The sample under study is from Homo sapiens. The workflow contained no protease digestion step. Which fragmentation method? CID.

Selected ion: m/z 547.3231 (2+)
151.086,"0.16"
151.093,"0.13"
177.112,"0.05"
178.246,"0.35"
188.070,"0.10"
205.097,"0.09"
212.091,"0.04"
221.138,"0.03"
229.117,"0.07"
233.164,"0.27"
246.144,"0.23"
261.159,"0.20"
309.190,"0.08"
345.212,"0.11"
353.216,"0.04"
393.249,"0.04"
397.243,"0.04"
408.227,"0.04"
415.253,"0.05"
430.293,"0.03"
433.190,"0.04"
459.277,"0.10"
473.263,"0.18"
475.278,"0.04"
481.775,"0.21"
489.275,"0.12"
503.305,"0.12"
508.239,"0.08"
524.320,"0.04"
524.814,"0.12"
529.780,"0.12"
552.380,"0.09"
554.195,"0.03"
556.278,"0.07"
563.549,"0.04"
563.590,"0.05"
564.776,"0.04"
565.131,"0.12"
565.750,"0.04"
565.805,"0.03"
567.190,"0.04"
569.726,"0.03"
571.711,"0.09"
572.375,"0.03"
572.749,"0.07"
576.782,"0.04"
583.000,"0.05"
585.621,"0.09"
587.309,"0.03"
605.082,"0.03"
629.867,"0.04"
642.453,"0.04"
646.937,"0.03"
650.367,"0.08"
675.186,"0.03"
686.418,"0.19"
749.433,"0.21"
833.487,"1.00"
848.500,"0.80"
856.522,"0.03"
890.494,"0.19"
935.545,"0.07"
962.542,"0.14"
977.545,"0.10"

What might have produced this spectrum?
* FLFNKVVNL | 99%

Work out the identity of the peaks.
246.144,y2+
345.212,y3+
572.375,y5+
686.418,y6+
833.487,y7+
261.159,b2+
408.227,b3+
650.367,b5+
749.433,b6+
848.500,b7+
962.542,b8+
481.775,b8++
229.117,y2-NH3+
473.263,b8-NH3++
233.164,a2+

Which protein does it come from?
Protein yippee-like 5 (YPEL5, P62699), residues 43 to 51.

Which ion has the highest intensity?
The ion at m/z 833.487 is y7+, corresponding to the last 7 residues (FNKVVNL), charge 1+.